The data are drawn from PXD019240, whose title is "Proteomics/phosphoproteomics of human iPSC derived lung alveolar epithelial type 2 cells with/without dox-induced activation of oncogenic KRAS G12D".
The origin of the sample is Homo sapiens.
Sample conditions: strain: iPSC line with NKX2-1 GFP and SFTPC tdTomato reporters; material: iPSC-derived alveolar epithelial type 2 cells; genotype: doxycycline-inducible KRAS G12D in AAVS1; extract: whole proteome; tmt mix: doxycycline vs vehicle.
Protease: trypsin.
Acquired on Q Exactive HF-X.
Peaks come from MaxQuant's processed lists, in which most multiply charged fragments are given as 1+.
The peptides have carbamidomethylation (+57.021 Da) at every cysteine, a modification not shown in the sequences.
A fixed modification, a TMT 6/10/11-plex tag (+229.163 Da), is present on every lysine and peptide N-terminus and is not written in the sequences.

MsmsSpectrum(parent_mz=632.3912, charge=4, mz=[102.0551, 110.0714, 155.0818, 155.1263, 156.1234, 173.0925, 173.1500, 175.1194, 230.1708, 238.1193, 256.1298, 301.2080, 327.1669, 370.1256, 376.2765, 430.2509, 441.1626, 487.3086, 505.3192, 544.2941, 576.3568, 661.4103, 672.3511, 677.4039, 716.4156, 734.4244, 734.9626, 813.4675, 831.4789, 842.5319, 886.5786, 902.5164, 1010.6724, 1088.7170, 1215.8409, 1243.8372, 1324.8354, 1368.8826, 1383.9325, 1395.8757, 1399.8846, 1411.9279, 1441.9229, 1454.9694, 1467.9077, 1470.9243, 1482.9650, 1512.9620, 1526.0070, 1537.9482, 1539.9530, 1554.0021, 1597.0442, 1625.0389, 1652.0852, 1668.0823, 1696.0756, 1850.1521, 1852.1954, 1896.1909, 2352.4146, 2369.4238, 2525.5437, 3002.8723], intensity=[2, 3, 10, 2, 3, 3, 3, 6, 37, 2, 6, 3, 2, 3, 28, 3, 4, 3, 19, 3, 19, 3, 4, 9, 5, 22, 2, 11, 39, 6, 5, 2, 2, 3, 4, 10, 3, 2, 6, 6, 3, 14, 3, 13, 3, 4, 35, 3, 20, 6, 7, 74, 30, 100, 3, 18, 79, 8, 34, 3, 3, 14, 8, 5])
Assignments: y1 +K = 376.2765 | y2 +E = 505.3192 | y3 +A = 576.3568 | y4 +T = 677.4039 | y5 +G = 734.4244 | y6 +P = 831.4789 | y7 +A = 902.5164 | b1 +A = 301.2080 | b2 +E = 430.2509 | b4 +VK = 886.5786 | b5 +K = 1243.8372 | b7 +PA = 1411.9279 | b8 +A = 1482.9650 | b9 +A = 1554.0021 | b10 +A = 1625.0389 | b11 +A = 1696.0756 | b13 +PG = 1850.1521 | y2-H2O = 487.3086 | y5-H2O = 716.4156 | y6-H2O = 813.4675 | a5 = 1215.8409 | a7 = 1383.9325 | a8 = 1454.9694 | a9 = 1526.0070 | a10 = 1597.0442 | a11 = 1668.0823 | internal PG = 155.0818 | internal TA = 173.0925 | internal PGT-H2O = 238.1193 | internal PGT = 256.1298 | internal APGT = 327.1669 | immonium E = 102.0551 | cleaved tag = 230.1708
Putative peptide: AEVKKPAAAAAPGTAEK (confident, 99%)
PTMs: only the fixed ones; Theoretical neutral mass: 2525.5352 Da; Intensity explained: 80%; Backbone bonds with an ion: 14 of 16; Protein match: Serpin H1 (SERPINH1, P50454); Taxon: Homo sapiens; Neutral mass: 2525.536 Da